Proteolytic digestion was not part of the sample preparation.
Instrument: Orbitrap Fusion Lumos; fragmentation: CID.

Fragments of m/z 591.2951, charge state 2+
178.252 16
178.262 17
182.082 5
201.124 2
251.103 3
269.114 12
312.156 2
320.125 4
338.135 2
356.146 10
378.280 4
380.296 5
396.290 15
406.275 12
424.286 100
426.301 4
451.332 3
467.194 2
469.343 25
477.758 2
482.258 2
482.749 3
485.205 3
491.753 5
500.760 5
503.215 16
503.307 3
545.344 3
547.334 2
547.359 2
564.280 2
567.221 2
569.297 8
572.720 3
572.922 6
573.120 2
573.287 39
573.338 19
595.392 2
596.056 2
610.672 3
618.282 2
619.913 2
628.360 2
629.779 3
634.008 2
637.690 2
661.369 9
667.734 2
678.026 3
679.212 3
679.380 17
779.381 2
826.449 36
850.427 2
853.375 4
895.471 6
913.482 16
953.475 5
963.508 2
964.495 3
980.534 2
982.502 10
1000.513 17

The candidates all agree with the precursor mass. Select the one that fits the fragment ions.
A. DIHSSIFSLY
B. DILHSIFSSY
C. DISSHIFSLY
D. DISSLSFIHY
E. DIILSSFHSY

Option B.

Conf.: confident
Peak identities: 826.449 is b7; 1000.513 is b9; 679.380 is b6; 913.482 is b8; 503.215 is y4; 269.114 is y2; 356.146 is y3; 982.502 is b9-H2O; 661.369 is b6-H2O; 895.471 is b8-H2O; 500.760 is b9++; 182.082 is y1; 953.475 is y8; 491.753 is b9-H2O++; 485.205 is y4-H2O; 251.103 is y2-H2O; 338.135 is y3-H2O; 201.124 is a2